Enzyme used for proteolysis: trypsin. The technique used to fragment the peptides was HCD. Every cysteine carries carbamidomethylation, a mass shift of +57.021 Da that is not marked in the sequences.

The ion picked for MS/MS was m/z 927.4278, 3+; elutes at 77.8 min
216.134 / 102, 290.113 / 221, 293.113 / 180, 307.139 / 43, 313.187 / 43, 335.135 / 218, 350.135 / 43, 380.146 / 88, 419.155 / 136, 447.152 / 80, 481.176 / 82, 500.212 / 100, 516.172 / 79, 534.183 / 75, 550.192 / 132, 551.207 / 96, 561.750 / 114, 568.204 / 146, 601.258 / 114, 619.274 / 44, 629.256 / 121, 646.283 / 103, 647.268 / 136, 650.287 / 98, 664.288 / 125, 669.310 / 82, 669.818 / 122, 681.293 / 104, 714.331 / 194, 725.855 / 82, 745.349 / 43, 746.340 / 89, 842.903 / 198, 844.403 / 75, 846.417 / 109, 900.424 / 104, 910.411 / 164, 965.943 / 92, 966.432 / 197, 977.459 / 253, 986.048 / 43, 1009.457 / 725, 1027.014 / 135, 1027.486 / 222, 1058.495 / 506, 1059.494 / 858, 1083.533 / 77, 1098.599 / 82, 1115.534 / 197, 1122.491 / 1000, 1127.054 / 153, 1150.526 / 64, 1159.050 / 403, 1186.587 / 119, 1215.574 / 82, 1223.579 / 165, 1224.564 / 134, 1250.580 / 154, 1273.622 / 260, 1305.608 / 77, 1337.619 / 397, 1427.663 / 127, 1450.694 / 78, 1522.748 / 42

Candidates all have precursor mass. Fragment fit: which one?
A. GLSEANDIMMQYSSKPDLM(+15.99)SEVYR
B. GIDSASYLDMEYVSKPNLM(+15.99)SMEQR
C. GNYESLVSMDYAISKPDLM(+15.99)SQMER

C
Number of matched b and y ions: 2 for A, 2 for B and 19 for C.

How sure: highly likely, 95%
Marked peaks: y9+ = 1122.49 | y17++ = 1009.46 | y9-CH4SO+ = 1058.50 | y20++ = 1159.05 | y11+ = 1337.62 | y11-CH4SO+ = 1273.62 | y17-CH4SO++ = 977.46 | b3+ = 335.14 | y14++ = 842.90 | y19++ = 1115.53 | internal-YE = 293.11 | y21++ = 1223.58 | y7+ = 910.41 | y10+ = 1250.58 | y20-CH4SO++ = 1127.05 | b6-NH3+ = 647.27 | b6+ = 664.29 | y10-CH4SO+ = 1186.59 | y9++ = 561.75 | y7-CH4SO+ = 846.42 | y15++ = 900.42 | b6-H2O+ = 646.28 | internal-SK = 216.13 | y5+ = 650.29 | b5+ = 551.21 | y16++ = 965.94 | b7-NH3+ = 746.34 | internal-YES = 380.15 | y12++ = 725.86 | y11++ = 669.31 | internal-MDYA = 481.18 | b4-NH3+ = 447.15 | y12+ = 1450.69 | y19-CH4SO++ = 1083.53 | b5-NH3+ = 534.18 | y20-NH3++ = 1150.53 | a3+ = 307.14 | internal-DYA = 350.14 | b7-H2O+ = 745.35 | internal-SKP = 313.19